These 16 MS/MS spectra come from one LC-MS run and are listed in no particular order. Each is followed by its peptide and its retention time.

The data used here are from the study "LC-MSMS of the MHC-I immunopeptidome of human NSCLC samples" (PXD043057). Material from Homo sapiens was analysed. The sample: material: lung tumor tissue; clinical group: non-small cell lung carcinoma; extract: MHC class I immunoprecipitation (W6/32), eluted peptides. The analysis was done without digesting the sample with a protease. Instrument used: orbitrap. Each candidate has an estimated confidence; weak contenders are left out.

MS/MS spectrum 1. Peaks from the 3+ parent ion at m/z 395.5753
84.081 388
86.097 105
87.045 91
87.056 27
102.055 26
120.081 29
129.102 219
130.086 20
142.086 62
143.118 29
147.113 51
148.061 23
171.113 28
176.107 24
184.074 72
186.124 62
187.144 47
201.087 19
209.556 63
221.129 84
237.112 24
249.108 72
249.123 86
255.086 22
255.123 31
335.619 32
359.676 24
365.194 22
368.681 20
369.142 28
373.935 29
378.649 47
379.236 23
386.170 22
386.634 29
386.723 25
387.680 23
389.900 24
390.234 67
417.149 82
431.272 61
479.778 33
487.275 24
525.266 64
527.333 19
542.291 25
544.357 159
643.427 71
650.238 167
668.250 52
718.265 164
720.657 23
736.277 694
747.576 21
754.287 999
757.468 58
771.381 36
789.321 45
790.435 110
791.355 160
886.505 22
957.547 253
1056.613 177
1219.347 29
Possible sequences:
* KVAENVIRQK	high
Peak identities: 84.081 [immonium K-NH3]; 86.097 [immonium L/I]; 87.056 [immonium N]; 102.055 [immonium E]; 129.102 [y1-H2O]; 130.086 [y1-NH3]; 147.113 [y1]; 379.236 [y6++]; 389.900 [parent-NH3+++]; 431.272 [y3]; 525.266 [b5-NH3]; 527.333 [y4-NH3]; 542.291 [b5]; 544.357 [y4]; 643.427 [y5]; 757.468 [y6]; 886.505 [y7]; 957.547 [y8]; 1056.613 [y9]
Recorded at 19.6 min

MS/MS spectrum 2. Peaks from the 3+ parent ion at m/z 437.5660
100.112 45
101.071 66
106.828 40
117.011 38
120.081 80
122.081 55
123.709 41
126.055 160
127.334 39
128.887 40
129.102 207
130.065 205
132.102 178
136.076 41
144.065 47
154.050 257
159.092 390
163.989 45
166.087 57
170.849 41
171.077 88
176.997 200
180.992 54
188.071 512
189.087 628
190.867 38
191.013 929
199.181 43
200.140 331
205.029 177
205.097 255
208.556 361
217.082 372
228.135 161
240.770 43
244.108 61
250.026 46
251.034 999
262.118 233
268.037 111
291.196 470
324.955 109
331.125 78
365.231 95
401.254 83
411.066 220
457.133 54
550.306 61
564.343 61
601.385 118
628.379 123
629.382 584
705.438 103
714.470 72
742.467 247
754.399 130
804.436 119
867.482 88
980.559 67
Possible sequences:
* SENLIKHVQGW	high
Peak identities: 101.071 [immonium Q]; 159.092 [immonium W]; 189.087 [a2]; 205.097 [y1]; 217.082 [b2]; 244.108 [y2-H2O]; 262.118 [y2]; 331.125 [b3]; 365.231 [int(KHV)]; 754.399 [y6]; 804.436 [b7-H2O]; 867.482 [y7]; 980.559 [y8]
Recorded at 67.9 min

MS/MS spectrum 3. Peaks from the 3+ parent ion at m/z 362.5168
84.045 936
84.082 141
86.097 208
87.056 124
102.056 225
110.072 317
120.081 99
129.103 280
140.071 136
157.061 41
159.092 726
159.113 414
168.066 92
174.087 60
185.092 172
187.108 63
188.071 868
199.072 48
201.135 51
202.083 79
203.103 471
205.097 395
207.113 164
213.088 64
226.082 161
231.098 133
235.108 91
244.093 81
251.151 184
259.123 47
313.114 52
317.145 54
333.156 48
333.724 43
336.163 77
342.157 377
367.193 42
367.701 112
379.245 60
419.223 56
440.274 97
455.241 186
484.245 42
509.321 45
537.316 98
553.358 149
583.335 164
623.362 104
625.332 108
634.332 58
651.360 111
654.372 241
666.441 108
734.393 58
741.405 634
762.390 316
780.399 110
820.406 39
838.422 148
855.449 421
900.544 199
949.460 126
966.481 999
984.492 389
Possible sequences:
* TENSAKLHW	high
Peak identities: 84.045 [immonium E-H2O]; 84.082 [immonium K-NH3]; 86.097 [immonium L/I]; 87.056 [immonium N]; 102.056 [immonium E]; 110.072 [immonium H]; 159.092 [immonium W]; 174.087 [int(NS-CO)]; 202.083 [int(NS)]; 203.103 [a2]; 205.097 [y1]; 213.088 [b2-H2O]; 226.082 [int(EN-H2O)]; 231.098 [b2]; 244.093 [int(EN)]; 251.151 [int(LH)]; 317.145 [a3]; 342.157 [y2]; 379.245 [int(KLH)]; 419.223 [y7-H2O++]; 455.241 [y3]; 583.335 [y4]; 654.372 [y5]; 741.405 [y6]; 838.422 [y7-NH3]; 855.449 [y7]; 966.481 [y8-H2O]; 984.492 [y8]
Recorded at 51.1 min

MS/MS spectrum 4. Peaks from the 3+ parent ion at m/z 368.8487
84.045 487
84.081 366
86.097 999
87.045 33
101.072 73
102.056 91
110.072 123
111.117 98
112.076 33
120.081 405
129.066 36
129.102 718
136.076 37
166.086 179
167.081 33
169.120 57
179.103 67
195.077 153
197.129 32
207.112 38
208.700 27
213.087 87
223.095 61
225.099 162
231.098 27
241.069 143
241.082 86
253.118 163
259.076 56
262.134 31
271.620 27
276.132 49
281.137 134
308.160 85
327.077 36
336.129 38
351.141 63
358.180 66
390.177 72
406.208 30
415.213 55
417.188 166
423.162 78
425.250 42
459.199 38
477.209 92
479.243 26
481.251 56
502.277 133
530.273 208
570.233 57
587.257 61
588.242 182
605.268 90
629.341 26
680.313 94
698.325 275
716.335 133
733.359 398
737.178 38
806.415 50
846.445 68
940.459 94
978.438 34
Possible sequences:
* EEIKQSHSF	high
Peak identities: 84.045 [immonium E-H2O]; 84.081 [immonium K-NH3]; 86.097 [immonium L/I]; 101.072 [immonium Q]; 102.056 [a1]; 110.072 [immonium H]; 120.081 [immonium F]; 166.086 [y1]; 225.099 [int(SH)]; 231.098 [a2]; 241.082 [b2-H2O]; 253.118 [y2]; 390.177 [y3]; 415.213 [y7-NH3++]; 459.199 [y4-H2O]; 477.209 [y4]; 479.243 [y8-H2O++]; 481.251 [int(KQSH)]; 587.257 [y5-H2O]; 588.242 [y5-NH3]; 605.268 [y5]; 716.335 [y6-NH3]; 733.359 [y6]; 846.445 [y7]
Recorded at 29.8 min

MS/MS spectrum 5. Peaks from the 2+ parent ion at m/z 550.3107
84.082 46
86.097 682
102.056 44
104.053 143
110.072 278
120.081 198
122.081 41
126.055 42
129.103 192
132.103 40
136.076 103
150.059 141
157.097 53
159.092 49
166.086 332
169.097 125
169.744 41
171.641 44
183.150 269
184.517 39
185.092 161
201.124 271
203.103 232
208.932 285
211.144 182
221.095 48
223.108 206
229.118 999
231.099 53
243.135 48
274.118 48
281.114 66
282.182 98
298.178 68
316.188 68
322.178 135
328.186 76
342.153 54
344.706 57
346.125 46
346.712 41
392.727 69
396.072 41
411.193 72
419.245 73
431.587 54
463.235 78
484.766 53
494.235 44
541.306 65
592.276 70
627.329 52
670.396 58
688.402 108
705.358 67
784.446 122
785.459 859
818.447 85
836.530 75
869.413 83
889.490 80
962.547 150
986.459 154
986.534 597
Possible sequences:
* LPALLEKNAM	high
Peak identities: 84.082 [immonium K-NH3]; 86.097 [immonium L/I]; 102.056 [immonium E]; 104.053 [immonium M]; 150.059 [y1]; 183.150 [a2]; 211.144 [b2]; 221.095 [y2]; 282.182 [b3]; 463.235 [y4]; 484.766 [y9-H2O++]; 541.306 [parent-H2O++]; 592.276 [y5]; 705.358 [y6]; 818.447 [y7]; 889.490 [y8]; 986.534 [y9]
Recorded at 75.8 min

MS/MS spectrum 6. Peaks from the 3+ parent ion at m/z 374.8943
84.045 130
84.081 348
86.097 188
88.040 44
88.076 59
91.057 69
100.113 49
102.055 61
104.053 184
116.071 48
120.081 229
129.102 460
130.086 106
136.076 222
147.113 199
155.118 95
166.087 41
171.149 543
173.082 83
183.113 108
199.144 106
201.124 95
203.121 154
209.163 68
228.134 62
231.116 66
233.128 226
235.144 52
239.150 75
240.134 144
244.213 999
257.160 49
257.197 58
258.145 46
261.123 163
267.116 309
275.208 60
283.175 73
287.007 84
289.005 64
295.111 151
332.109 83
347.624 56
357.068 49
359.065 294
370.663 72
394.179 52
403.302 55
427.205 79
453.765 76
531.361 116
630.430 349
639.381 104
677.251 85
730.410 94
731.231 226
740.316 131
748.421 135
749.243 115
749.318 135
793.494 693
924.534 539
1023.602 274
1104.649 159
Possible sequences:
* VVMYVQKKK	high
Peak identities: 84.045 [immonium Q-NH3]; 84.081 [immonium K-NH3]; 104.053 [immonium M]; 129.102 [y1-H2O]; 130.086 [y1-NH3]; 136.076 [immonium Y]; 147.113 [y1]; 171.149 [a2]; 199.144 [b2]; 257.197 [y2-H2O]; 275.208 [y2]; 394.179 [int(VMY)]; 403.302 [y3]; 531.361 [y4]; 630.430 [y5]; 793.494 [y6]; 924.534 [y7]; 1023.602 [y8]
Recorded at 22.1 min

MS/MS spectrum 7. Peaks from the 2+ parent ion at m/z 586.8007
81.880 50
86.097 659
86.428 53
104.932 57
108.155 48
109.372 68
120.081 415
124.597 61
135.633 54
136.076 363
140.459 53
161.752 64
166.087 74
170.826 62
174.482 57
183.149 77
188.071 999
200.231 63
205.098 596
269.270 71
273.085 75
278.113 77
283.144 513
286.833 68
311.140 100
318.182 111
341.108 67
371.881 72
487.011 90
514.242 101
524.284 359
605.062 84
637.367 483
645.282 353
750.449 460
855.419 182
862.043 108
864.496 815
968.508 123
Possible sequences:
* VYHNMPLIW	high
Peak identities: 86.097 [immonium L/I]; 136.076 [immonium Y]; 205.098 [y1]; 318.182 [y2]; 514.242 [b4]; 645.282 [b5]; 855.419 [b7]; 968.508 [b8]
Recorded at 100.6 min

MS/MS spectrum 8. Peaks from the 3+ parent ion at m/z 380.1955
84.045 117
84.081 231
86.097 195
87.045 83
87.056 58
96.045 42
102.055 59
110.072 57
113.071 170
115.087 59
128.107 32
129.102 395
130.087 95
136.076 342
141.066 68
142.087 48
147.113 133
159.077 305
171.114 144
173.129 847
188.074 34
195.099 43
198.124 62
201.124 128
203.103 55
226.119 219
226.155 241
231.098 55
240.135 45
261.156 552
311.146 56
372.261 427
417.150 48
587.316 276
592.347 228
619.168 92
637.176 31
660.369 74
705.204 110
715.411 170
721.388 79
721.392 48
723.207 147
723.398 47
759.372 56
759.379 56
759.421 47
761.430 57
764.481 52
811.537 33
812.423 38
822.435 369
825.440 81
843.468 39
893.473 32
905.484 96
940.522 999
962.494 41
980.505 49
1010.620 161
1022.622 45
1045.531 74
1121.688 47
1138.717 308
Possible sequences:
* GTSATEGYPKK	high
Peak identities: 84.045 [immonium E-H2O]; 84.081 [immonium K-NH3]; 102.055 [immonium E]; 129.102 [y1-H2O]; 130.087 [y1-NH3]; 136.076 [immonium Y]; 141.066 [b2-H2O]; 147.113 [y1]; 159.077 [b2]; 372.261 [y3]; 592.347 [y5]; 721.388 [y6]; 822.435 [y7]; 893.473 [y8]; 962.494 [y9-H2O]; 980.505 [y9]
Recorded at 15.1 min

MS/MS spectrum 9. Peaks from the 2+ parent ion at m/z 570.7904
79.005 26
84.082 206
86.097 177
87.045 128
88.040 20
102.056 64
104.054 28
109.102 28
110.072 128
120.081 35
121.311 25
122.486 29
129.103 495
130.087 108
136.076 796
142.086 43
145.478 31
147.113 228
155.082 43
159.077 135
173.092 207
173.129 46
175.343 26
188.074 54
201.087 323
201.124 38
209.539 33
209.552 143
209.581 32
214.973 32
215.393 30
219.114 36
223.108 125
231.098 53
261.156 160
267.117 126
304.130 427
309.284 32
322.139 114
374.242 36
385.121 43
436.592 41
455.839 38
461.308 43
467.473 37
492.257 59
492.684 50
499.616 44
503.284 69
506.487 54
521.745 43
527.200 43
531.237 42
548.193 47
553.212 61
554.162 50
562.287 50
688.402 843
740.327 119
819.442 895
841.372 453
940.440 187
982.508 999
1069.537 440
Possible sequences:
* ASYMGKENLK	high
Peak identities: 84.082 [immonium K-NH3]; 86.097 [immonium L/I]; 102.056 [immonium E]; 104.054 [immonium M]; 129.103 [y1-H2O]; 130.087 [y1-NH3]; 136.076 [immonium Y]; 147.113 [y1]; 159.077 [b2]; 304.130 [b3-H2O]; 322.139 [b3]; 374.242 [y3]; 503.284 [y4]; 688.402 [y6]; 819.442 [y7]; 982.508 [y8]; 1069.537 [y9]
Recorded at 30.5 min

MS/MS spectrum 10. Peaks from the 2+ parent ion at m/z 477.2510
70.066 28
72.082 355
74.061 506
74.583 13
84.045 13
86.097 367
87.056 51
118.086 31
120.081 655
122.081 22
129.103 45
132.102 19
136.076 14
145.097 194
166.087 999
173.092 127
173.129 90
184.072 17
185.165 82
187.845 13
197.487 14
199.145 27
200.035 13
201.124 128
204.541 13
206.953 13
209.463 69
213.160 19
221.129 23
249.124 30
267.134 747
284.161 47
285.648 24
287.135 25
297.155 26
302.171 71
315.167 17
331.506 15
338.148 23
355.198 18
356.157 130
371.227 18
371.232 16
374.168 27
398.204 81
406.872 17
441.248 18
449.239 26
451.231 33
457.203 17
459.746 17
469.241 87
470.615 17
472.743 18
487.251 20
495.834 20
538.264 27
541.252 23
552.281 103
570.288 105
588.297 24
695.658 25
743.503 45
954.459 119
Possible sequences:
* TANSITVTF	high
Peak identities: 72.082 [immonium V]; 74.061 [a1]; 86.097 [immonium L/I]; 87.056 [immonium N]; 120.081 [immonium F]; 145.097 [a2]; 166.087 [y1]; 173.092 [b2]; 173.129 [int(SI-CO)]; 201.124 [int(SI)]; 249.124 [y2-H2O]; 267.134 [y2]; 284.161 [int(SIT-H2O)]; 287.135 [b3]; 297.155 [int(NSI-H2O)]; 302.171 [int(SIT)]; 315.167 [int(NSI)]; 356.157 [b4-H2O]; 374.168 [b4]; 449.239 [y4-H2O]; 469.241 [b5-H2O]; 487.251 [b5]; 570.288 [b6-H2O]; 588.297 [b6]
Recorded at 77.1 min

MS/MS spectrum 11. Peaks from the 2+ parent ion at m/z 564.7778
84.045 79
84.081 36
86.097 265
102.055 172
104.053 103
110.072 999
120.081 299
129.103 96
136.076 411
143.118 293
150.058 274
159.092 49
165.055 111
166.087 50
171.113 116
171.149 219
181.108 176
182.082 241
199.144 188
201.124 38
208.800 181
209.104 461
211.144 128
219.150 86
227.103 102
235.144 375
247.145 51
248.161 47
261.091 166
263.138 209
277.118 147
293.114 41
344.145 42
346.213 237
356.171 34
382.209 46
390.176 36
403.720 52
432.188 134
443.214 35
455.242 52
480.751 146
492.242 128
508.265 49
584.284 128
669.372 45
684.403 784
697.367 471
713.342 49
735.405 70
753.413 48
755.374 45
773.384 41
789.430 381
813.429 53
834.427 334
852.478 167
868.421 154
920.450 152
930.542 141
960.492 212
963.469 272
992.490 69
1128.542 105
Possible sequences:
* HAFVELHEF	high
Peak identities: 84.045 [immonium E-H2O]; 86.097 [immonium L/I]; 102.055 [immonium E]; 110.072 [immonium H]; 120.081 [immonium F]; 166.087 [y1]; 181.108 [a2]; 209.104 [b2]; 277.118 [y2-H2O]; 356.171 [b3]; 432.188 [y3]; 455.242 [b4]; 584.284 [b5]; 669.372 [a6]; 697.367 [b6]; 755.374 [y6-H2O]; 773.384 [y6]; 834.427 [b7]; 920.450 [y7]; 963.469 [b8]; 1128.542 [parent]
Recorded at 73.9 min

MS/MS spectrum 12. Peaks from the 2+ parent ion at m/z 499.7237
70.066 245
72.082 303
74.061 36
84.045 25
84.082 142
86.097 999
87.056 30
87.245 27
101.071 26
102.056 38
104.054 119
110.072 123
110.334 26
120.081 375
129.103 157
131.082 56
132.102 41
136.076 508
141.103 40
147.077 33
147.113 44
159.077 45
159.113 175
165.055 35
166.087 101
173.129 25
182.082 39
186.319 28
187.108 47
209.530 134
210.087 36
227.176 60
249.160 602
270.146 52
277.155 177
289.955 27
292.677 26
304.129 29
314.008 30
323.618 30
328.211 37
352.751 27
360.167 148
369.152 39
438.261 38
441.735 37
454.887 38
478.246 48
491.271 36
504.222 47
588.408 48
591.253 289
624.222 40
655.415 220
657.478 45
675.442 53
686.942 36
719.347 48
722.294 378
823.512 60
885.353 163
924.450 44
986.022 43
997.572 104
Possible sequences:
* IYMSGSHGF	high
Peak identities: 86.097 [immonium L/I]; 104.054 [immonium M]; 110.072 [immonium H]; 120.081 [immonium F]; 136.076 [immonium Y]; 166.087 [y1]; 249.160 [a2]; 277.155 [b2]; 360.167 [y3]; 369.152 [int(SGSH)]; 504.222 [y5]; 591.253 [y6]; 722.294 [y7]; 885.353 [y8]
Recorded at 56.8 min

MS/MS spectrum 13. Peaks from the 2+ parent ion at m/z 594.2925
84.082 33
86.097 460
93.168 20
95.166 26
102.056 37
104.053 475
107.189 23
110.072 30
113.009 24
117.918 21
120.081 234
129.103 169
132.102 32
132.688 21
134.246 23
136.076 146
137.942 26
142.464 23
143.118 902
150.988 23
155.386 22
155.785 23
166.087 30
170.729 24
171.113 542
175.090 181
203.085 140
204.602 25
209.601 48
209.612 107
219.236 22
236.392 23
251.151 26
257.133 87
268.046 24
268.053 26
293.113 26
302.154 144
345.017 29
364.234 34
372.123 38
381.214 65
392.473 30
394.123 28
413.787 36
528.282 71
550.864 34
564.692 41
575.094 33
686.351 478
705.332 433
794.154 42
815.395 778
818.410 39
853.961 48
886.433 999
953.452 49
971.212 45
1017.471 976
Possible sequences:
* AVMAESAFSFK	high
Peak identities: 84.082 [immonium K-NH3]; 102.056 [immonium E]; 104.053 [immonium M]; 120.081 [immonium F]; 129.103 [y1-H2O]; 143.118 [a2]; 171.113 [b2]; 175.090 [int(MA-CO)]; 203.085 [int(MA)]; 302.154 [b3]; 381.214 [y3]; 528.282 [y4]; 686.351 [y6]; 815.395 [y7]; 886.433 [y8]; 1017.471 [y9]
Recorded at 76.3 min

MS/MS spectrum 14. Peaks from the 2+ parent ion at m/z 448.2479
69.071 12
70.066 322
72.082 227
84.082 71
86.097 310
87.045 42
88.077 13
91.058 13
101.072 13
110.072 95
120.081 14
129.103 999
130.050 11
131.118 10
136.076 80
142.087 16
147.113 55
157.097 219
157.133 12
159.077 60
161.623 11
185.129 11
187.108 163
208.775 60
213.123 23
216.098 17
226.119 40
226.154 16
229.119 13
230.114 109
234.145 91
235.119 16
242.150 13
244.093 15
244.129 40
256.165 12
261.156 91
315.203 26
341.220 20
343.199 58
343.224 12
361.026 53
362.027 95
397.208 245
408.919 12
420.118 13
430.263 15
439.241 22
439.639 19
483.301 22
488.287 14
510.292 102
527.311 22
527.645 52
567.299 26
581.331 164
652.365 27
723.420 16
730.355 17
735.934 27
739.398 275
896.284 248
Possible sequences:
* GVSAAIYSK	high
Peak identities: 72.082 [immonium V]; 84.082 [immonium K-NH3]; 86.097 [immonium L/I]; 129.103 [a2]; 136.076 [immonium Y]; 147.113 [y1]; 157.097 [b2]; 157.133 [int(AI-CO)]; 159.077 [int(SA)]; 185.129 [int(AI)]; 187.108 [int(VS)]; 226.119 [b3-H2O]; 230.114 [int(SAA)]; 234.145 [y2]; 244.129 [b3]; 256.165 [int(AAI)]; 343.199 [int(SAAI)]; 397.208 [y3]; 439.241 [parent-H2O++]; 510.292 [y4]; 581.331 [y5]; 652.365 [y6]; 739.398 [y7]
Recorded at 36.3 min

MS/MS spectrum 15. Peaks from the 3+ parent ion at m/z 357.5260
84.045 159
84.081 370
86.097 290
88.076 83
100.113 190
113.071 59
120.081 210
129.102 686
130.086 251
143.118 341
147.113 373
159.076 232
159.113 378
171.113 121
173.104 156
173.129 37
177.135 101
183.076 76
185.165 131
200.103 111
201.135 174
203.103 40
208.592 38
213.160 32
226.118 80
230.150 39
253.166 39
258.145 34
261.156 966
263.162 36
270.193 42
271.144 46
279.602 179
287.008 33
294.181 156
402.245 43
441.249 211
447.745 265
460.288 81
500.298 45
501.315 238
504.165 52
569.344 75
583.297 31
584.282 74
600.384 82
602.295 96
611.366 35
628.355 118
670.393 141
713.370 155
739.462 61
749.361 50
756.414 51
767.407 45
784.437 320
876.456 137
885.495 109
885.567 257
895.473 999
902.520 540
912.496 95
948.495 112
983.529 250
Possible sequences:
* SAQNTKFFK	high
Peak identities: 84.045 [immonium Q-NH3]; 84.081 [immonium K-NH3]; 120.081 [immonium F]; 129.102 [y1-H2O]; 130.086 [y1-NH3]; 147.113 [y1]; 159.076 [b2]; 294.181 [y2]; 441.249 [y3]; 447.745 [y7-H2O++]; 569.344 [y4]; 670.393 [y5]; 767.407 [y6-NH3]; 784.437 [y6]; 895.473 [y7-NH3]; 912.496 [y7]; 983.529 [y8]
Recorded at 36.9 min

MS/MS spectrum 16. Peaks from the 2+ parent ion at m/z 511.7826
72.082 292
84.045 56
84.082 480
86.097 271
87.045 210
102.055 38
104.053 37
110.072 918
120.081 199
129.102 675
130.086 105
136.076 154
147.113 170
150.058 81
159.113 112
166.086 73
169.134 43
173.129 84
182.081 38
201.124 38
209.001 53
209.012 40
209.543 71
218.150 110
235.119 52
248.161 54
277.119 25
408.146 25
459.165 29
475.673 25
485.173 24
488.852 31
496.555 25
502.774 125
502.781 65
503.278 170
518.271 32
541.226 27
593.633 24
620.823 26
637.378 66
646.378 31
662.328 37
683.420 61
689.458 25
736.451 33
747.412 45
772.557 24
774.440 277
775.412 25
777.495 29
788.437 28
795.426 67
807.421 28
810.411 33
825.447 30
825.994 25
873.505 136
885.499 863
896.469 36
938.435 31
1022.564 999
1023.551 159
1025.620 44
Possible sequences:
* HPVRGVQVM	high
Peak identities: 72.082 [immonium V]; 84.045 [immonium Q-NH3]; 104.053 [immonium M]; 110.072 [immonium H]; 150.058 [y1]; 235.119 [b2]; 502.774 [parent-H2O++]; 637.378 [int(PVRGVQ)]; 646.378 [b6]; 774.440 [b7]; 788.437 [y7]; 873.505 [b8]; 885.499 [y8]
Recorded at 36.6 min